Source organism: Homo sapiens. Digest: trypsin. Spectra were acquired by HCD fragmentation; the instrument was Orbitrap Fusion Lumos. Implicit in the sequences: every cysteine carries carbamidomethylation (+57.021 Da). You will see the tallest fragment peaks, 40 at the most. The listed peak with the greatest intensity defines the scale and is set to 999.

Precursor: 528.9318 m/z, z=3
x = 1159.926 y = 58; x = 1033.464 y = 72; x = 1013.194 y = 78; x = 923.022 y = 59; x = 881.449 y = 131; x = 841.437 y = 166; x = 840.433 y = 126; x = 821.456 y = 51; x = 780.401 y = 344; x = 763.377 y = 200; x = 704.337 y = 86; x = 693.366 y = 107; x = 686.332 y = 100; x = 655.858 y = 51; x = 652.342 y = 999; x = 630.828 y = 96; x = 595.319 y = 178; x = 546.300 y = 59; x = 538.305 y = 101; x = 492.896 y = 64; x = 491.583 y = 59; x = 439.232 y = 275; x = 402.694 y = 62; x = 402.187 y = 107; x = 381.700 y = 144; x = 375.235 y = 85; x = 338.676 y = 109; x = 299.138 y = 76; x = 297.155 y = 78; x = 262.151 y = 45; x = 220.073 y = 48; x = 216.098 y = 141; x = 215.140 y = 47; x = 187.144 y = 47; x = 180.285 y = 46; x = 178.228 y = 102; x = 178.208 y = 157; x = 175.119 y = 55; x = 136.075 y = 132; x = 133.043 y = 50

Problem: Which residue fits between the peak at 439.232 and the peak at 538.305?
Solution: The gap equals 99.073 and corresponds to valine (V), which has a residue mass of 99.068.

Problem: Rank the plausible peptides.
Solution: CSK[GG]TLTQGGVTYR
Match confidence: 0.99

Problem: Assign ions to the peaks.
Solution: [(175.119, "y1+"), (439.232, "y3+"), (538.305, "y4+"), (595.319, "y5+"), (652.342, "y6+"), (780.401, "y7+"), (881.449, "y8+"), (704.337, "b5+"), (763.377, "y7-NH3+"), (381.700, "y7-H2O++"), (686.332, "b5-H2O+"), (133.043, "a1+"), (220.073, "a2+"), (187.144, "internal TL-CO"), (215.140, "internal TL"), (136.075, "immonium Y")]

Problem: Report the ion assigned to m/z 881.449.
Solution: m/z 881.449 corresponds to y8+, i.e. the last 8 residues (TQGGVTYR), charge 1+.

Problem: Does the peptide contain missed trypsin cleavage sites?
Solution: None present.

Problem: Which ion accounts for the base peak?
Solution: m/z 652.342 is labelled y6+, which refers to the last 6 residues (GGVTYR), charge 1+.